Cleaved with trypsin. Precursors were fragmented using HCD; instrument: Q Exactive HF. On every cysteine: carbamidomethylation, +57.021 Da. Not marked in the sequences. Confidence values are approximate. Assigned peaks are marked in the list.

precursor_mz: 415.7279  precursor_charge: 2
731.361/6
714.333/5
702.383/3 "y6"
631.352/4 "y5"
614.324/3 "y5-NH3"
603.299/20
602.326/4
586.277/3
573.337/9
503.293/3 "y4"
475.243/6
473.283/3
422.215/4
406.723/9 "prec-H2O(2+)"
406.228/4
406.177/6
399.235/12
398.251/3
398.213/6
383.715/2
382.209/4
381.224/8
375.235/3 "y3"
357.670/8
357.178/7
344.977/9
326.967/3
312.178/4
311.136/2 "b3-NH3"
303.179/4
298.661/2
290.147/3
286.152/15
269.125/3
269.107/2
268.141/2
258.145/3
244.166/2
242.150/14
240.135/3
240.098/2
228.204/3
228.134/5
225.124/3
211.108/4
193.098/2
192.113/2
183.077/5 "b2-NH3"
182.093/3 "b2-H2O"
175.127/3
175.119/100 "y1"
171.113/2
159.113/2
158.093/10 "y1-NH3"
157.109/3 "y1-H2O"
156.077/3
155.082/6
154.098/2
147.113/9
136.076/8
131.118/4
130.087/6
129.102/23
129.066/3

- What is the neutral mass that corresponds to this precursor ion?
  M = (m/z − 1.00728) × 2 = 829.441 Da.

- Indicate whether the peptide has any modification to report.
  None to report.

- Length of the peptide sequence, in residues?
  Its length is 7 residues.

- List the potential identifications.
  #1 QAQQTVR	99%

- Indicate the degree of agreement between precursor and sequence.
  The calculated m/z comes out at 415.7276, for an error of +0.8 ppm.